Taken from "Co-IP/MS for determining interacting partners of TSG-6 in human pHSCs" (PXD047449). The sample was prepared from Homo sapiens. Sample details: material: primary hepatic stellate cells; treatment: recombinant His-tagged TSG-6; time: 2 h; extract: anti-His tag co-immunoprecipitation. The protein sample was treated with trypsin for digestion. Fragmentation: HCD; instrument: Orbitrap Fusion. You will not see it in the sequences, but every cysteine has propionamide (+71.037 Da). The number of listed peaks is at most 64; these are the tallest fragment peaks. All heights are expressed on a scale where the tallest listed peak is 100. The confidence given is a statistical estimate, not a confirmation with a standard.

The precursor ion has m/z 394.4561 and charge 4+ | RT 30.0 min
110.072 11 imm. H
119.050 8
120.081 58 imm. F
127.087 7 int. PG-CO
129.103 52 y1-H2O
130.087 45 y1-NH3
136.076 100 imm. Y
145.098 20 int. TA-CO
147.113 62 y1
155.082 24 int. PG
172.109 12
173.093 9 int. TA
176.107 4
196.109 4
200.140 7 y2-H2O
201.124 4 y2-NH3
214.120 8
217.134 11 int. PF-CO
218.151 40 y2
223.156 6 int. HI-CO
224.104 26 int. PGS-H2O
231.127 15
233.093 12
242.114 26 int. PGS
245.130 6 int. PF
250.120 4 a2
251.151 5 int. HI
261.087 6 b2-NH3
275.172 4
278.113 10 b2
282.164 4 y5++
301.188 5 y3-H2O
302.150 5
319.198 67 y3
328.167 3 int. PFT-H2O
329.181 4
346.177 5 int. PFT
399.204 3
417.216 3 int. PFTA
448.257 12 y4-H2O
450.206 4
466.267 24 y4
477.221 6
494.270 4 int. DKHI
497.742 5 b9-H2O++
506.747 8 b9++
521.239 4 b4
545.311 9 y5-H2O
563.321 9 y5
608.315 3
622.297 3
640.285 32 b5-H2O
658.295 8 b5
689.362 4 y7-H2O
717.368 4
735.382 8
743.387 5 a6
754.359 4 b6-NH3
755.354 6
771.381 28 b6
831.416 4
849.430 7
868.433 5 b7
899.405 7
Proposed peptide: YNDKHIPGSPFTAK
Estimated probability: 0.99
Close rivals: none in contention
Formula: C72H107N19O21
Calculated monoisotopic mass: 1573.7889 Da
Error: +4.1 ppm
Intensity explained: 86%
Protein's organism: Homo sapiens
Measured neutral mass: 1573.795 Da